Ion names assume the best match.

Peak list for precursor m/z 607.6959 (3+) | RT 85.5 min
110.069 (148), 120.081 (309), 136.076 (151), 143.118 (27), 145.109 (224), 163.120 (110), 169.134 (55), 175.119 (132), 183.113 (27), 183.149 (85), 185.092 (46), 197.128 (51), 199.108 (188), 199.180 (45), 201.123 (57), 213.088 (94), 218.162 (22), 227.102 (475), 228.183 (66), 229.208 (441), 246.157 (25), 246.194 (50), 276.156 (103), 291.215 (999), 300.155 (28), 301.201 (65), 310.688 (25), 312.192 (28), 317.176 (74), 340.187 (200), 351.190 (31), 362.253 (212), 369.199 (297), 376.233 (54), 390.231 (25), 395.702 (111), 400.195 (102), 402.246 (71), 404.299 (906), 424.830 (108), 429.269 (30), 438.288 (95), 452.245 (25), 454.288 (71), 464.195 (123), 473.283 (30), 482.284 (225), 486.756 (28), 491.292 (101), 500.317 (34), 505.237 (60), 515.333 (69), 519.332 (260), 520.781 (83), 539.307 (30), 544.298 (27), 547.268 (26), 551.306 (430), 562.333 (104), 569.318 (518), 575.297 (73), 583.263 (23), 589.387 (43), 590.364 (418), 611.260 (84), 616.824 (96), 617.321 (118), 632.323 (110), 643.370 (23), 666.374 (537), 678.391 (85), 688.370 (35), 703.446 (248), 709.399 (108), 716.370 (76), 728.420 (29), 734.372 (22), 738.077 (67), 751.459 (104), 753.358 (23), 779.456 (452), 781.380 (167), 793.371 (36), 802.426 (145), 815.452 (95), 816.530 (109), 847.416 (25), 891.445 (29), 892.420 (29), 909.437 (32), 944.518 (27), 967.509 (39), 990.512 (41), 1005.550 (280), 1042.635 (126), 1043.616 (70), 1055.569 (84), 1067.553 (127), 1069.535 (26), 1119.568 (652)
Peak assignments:
ion	m/z
y1	291.215
y2	404.299
y3	519.332
y4	590.364
y5	703.446
y6	816.530
y7²⁺	473.283
y8	1042.635
b2	369.199
b3	482.284
b4	569.318
b5	666.374
b6	779.456
b6²⁺	390.231
b8	1005.550
b12²⁺	709.399
b2-H2O	351.190
b4-H2O	551.306
b4-H2O²⁺	276.156
a3	454.288
a6	751.459
IS-H2O internal	183.113
SP internal	185.092
PE-CO internal	199.108
IS internal	201.123
PE internal	227.102
LAD internal	300.155
IPE internal	340.187
imm H	110.069
cleaved tag	145.109
Hits:
- [iTRAQ4plex]-SHISPIPEILADIK[iTRAQ4plex] | very high
Formula: C78[13C]6H141N19[15N]2O23
Theoretical neutral mass: 1820.0651 Da
Intensity explained: 57%
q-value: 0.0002
Precursor neutral mass: 1820.066 Da
Residues whose order the peaks leave open: S1-H2
Looks chimeric with: [iTRAQ4plex]-AMLDGLGIQYIENSR (3+, m/z 608.65): y1 175.119, y4 505.237, b4 575.297, b5 632.323, b7 802.426

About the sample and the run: Organism: Neisseria gonorrhoeae. Conditions of this sample: material: cells; medium: GC agar; time: 20 h growth; extract: whole-cell lysate, tryptic peptides; itraq channels: reference strain ATCC 49226 (114) and three cephalosporin-resistant clinical isolates (115, 116, 117). Digestion of the proteins employed trypsin. MS used: Q Exactive.